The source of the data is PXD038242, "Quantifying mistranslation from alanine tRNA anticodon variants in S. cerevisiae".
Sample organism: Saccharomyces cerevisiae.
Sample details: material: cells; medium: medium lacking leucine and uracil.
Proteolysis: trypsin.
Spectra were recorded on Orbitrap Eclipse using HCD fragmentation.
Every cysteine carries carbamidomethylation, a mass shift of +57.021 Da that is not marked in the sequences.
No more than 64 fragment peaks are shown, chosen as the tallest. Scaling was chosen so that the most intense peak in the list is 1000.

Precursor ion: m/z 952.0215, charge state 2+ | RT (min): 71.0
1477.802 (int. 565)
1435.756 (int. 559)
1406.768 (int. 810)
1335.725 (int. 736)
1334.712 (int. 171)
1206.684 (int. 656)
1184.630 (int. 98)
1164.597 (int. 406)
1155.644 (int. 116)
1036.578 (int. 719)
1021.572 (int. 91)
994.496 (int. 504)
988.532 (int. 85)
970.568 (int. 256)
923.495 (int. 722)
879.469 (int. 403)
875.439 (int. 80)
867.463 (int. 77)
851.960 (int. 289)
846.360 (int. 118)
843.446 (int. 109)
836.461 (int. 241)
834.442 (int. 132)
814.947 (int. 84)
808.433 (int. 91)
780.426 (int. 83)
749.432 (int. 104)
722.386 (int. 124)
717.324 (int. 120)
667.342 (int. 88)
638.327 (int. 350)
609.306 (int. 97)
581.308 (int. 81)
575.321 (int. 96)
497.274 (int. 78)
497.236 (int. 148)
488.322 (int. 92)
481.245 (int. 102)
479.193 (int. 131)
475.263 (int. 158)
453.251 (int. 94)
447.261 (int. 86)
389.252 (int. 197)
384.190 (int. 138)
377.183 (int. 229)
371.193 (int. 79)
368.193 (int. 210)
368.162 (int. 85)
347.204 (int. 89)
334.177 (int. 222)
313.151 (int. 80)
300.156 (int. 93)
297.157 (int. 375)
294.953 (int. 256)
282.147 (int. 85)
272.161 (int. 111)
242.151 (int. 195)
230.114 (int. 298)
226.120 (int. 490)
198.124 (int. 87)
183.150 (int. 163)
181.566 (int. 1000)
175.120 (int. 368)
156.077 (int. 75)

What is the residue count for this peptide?
17 residues in total.

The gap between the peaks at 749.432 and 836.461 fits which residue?
Measured gap 87.029 versus residue mass 87.032: a match to serine (S).

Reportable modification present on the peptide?
Yes, the peptide is modified: acetylation on K8.

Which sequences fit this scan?
LSPQAAEK(+42.01)LSSNFVTIR (high)

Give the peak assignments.
175.120 (y1), 297.157 (internal PQA), 313.151 (internal SPQ), 368.193 (internal PQAA), 371.193 (internal AEK(+42.01)), 384.190 (internal SPQA), 389.252 (y3), 453.251 (y8-18^2+), 488.322 (y4), 497.236 (internal PQAAE), 497.274 (b5), 667.342 (internal PQAAEK(+42.01)), 749.432 (y6), 836.461 (y7), 843.446 (y15-17^2+), 851.960 (y15^2+), 867.463 (b8), 923.495 (y8), 1036.578 (y9), 1206.684 (y10), 1335.725 (y11), 1406.768 (y12), 1477.802 (y13)

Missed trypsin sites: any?
There are none.